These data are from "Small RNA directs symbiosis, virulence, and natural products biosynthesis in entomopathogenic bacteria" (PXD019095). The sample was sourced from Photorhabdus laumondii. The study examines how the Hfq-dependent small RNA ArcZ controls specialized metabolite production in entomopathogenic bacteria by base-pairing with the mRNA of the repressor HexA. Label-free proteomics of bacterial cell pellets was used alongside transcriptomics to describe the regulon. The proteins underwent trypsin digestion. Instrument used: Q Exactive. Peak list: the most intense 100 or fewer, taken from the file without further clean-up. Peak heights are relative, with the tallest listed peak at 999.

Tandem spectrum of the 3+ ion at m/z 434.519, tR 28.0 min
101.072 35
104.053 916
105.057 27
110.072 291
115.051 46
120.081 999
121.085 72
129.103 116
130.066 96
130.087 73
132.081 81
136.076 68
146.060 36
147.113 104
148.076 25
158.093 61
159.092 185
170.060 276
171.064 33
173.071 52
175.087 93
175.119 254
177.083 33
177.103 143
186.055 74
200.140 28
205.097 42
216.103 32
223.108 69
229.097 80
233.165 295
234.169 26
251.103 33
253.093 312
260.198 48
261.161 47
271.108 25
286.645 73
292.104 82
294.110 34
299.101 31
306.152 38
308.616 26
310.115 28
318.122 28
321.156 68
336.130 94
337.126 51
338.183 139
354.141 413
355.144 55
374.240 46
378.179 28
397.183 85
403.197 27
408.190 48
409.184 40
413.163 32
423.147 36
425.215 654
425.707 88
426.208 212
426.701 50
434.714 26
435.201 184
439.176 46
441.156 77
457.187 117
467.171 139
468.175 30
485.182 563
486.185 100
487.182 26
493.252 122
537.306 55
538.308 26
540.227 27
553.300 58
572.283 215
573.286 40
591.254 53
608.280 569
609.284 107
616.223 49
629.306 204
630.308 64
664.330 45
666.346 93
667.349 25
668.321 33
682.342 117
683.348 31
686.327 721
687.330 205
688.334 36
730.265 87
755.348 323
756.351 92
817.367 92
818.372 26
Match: HDTMMGGFSYR [very strong, 99%]
Modified residues: none
Molecular formula: C55H80N16O17S2
Intensity explained: 62%
Bonds covered: 9 of 10
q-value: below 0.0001
Protein's organism: Photorhabdus laumondii
Ions assigned:
- y1, 175.119
- y2, 338.183
- y3, 425.215
- y4, 572.283
- y4^2+, 286.645
- y5, 629.306
- y6, 686.327
- y7, 817.367
- y7^2+, 409.184
- b2, 253.093
- b3, 354.141
- b4, 485.182
- b5, 616.223
- b5^2+, 308.616
- b6^2+, 337.126
- b7, 730.265
- y1-NH3, 158.093
- y2-NH3, 321.156
- y3-NH3, 408.190
- y5-H2O^2+, 306.152
- y6-H2O, 668.321
- b3-H2O, 336.130
- b4-H2O, 467.171
- a4, 457.187
- internal GG, 115.051
- internal GF-CO, 177.103
- internal GF, 205.097
- internal SY-CO, 223.108
- internal SY, 251.103
- Imm-M, 104.053
- Imm-H, 110.072
- Imm-F, 120.081
- Imm-Y, 136.076
- Imm-M 13C, 105.057
- Imm-F 13C, 121.085
- b3 13C, 355.144
- b4-H2O 13C, 468.175
- b4 13C, 486.185
- b4 13C2, 487.182
- y4 13C, 573.286
- y5 13C, 630.308
- y6 13C, 687.330
- y6 13C2, 688.334
- y7 13C, 818.372